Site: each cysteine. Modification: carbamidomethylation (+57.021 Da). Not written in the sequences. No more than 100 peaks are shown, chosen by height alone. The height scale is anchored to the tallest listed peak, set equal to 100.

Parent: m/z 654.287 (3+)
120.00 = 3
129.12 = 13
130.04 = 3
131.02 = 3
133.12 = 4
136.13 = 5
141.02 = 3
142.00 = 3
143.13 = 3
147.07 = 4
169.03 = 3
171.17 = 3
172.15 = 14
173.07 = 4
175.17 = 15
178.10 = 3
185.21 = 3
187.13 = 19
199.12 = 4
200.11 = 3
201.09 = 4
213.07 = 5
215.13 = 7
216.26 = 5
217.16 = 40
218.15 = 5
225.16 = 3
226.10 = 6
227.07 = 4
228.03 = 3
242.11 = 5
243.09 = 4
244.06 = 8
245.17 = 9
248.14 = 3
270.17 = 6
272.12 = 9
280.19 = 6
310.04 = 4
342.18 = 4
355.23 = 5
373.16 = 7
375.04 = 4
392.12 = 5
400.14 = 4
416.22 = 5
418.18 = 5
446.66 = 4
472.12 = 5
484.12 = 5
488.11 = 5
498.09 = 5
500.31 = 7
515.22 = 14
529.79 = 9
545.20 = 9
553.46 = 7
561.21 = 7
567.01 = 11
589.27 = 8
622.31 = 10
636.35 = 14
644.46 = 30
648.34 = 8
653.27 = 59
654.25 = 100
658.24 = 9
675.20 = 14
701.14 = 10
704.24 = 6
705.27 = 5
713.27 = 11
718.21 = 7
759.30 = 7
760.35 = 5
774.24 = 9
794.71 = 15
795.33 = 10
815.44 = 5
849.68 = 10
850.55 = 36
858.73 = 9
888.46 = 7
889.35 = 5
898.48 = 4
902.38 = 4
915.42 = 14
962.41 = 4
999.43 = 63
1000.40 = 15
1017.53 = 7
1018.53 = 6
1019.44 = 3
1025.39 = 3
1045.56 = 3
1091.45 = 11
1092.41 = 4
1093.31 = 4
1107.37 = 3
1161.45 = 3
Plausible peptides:
1) MLQYECHPQVCPAGDR | 99%
Mods: only the fixed ones; Elemental formula: C81H125N25O26S3; Calculated monoisotopic mass: 1959.8390 Da; Backbone bonds with an ion: 11 of 15; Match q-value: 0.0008; Protein: Histone-lysine N-methyltransferase NSD3 (NSD3, Q9BZ95); Protein positions: 1118-1133; Organism: Homo sapiens
Peak identities: 136.13 is Y immonium, 175.17 is y(1), 187.13 is b(3)^2, 217.16 is a(2), 245.17 is b(2), 272.12 is y(2)-18, 355.23 is b(3)-18, 373.16 is b(3), 400.14 is y(4)-18, 418.18 is y(4), 500.31 is y(9)^2, 515.22 is y(5), 658.24 is y(6)-17, 675.20 is y(6), 713.27 is y(12)^2, 774.24 is y(7), 794.71 is y(13)^2, 858.73 is y(14)^2, 902.38 is y(8), 915.42 is y(15)^2, 962.41 is b(7), 999.43 is y(9), 1000.40 is y(9) M+1

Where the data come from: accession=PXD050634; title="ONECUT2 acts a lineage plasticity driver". The biological source of the sample is Homo sapiens. The study examines how the transcription factor ONECUT2 drives lineage plasticity and resistance to hormonal therapy in prostate cancer. Conditions of this sample: treatment: Myc-Trap pull-down (bait ONECUT2-myc); extract: Myc-Trap immunoprecipitate, in-gel tryptic digest. Digestion: trypsin. MS/MS acquired on Orbitrap Fusion Lumos. MS2 resolution: low (0.5 m/z tolerance).